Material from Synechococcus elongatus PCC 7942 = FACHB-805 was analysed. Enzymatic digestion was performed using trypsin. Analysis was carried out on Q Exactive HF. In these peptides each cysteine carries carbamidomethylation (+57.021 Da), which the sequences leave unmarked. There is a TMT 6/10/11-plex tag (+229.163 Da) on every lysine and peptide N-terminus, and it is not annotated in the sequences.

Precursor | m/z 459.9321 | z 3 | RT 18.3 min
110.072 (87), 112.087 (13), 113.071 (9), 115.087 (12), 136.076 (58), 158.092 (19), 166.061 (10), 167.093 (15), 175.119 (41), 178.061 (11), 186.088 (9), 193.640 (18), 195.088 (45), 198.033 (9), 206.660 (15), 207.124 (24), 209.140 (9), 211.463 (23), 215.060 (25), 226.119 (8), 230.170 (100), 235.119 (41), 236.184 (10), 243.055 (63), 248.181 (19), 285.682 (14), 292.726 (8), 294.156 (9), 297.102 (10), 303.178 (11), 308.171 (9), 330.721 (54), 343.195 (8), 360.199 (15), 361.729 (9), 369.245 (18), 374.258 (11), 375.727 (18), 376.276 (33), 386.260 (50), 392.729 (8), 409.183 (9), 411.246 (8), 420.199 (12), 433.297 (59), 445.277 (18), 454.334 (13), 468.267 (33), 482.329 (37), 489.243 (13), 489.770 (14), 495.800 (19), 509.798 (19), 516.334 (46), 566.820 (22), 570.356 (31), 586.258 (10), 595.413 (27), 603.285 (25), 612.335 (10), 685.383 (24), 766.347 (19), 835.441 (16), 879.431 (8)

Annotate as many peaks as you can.
Imm-R-17 at 112.087, Imm-Y at 136.076, y1-17 at 158.092, y1 at 175.119, b1^2+ at 193.640, whole tag at 230.170, y3 at 360.199, b5^2+ at 445.277, b2-17 at 482.329, y4 at 489.243, b6^2+ at 509.798, b7^2+ at 566.820, y5-17 at 586.258, b3-17 at 595.413, y5 at 603.285, y6 at 766.347, y7 at 879.431

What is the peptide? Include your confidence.
RIIYNENAR
Reliability: 0.99